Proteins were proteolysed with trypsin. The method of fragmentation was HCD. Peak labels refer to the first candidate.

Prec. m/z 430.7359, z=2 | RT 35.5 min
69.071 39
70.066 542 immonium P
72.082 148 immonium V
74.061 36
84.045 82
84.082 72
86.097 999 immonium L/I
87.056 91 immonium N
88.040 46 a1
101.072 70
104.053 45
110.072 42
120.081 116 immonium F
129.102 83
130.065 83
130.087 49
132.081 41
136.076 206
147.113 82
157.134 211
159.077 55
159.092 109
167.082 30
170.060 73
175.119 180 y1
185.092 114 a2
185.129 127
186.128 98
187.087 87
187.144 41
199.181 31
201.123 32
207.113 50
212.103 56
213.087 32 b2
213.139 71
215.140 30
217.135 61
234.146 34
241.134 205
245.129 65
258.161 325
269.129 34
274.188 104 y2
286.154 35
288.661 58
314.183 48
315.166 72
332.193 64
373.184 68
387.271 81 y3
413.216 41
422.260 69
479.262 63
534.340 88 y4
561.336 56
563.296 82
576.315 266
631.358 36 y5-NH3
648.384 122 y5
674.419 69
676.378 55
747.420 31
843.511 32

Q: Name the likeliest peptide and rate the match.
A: DPNFLVR [very strong, 98%]